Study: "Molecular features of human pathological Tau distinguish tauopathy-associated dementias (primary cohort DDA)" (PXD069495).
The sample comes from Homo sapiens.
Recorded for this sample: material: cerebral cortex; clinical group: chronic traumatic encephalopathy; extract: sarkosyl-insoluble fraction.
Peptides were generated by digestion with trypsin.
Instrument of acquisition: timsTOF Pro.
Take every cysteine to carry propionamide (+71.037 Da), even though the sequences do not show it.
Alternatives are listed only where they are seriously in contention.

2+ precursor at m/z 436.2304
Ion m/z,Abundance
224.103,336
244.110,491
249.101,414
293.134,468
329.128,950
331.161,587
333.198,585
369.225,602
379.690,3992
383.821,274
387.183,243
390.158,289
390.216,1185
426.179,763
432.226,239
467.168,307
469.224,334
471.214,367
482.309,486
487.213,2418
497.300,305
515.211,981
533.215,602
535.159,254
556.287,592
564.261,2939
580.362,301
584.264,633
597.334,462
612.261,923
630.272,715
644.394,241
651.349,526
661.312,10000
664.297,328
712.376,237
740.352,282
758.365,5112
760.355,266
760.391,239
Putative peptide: IPPCGWK
Estimated confidence: 0.99
Modifications: only the fixed ones | Formula: C41H62N10O9S | Calculated monoisotopic mass: 870.4422 Da | Precursor error: +4.6 ppm | Share of listed intensity explained: 69% | Species: Homo sapiens | Neutral mass: 870.446 Da | Stretches of unproven order: W6-K7
Explained peaks: 333.198: y2; 390.216: y3; 564.261: y4; 661.312: y5; 331.161: y5 2+; 758.365: y6; 379.690: y6 2+; 244.110: GW internal; 329.128: PCG internal; 426.179: PPCG internal; 515.211: PCGW internal; 612.261: PPCGW internal